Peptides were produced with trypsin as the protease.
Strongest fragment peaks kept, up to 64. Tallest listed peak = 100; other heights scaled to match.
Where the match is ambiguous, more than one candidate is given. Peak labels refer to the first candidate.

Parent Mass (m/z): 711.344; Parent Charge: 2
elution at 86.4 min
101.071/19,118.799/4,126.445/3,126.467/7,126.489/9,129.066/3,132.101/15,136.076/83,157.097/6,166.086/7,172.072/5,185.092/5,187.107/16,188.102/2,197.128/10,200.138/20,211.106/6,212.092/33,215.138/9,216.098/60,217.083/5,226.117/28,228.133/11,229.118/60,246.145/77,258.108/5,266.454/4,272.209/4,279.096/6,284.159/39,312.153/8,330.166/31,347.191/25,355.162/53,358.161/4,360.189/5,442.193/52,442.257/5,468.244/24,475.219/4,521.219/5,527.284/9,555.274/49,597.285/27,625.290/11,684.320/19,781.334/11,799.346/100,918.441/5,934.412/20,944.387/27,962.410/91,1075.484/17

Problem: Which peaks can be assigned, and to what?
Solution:
* 132.101 = y1 +L
* 246.145 = y2 +N
* 347.191 = y3 +T
* 185.092 = b2 +SP
* 442.193 = b4 +QE
* 555.274 = b5 +I
* 684.320 = b6 +E
* 799.346 = b7 +D
* 962.410 = b8 +Y
* 1075.484 = b9 +L
* 228.133 = y2-18
* 229.118 = y2-17
* 330.166 = y3-17
* 781.334 = b7-18
* 157.097 = a2
* 527.284 = a5
* 934.412 = a8
* 188.102 = int(TN-28)
* 197.128 = int(LT-18)
* 215.138 = int(LT)
* 216.098 = int(TN)
* 226.117 = int(PQ)
* 258.108 = int(QE)
* 279.096 = int(DY)
* 355.162 = int(PQE)
* 358.161 = int(IED)
* 468.244 = int(PQEI)
* 597.285 = int(PQEIE)
* 101.071 = imm Q
* 136.076 = imm Y

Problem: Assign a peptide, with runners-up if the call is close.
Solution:
- SPQEIEDYLTNL	0.99

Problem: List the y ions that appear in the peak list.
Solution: y1, y2 and y3.

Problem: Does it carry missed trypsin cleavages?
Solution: No missed sites.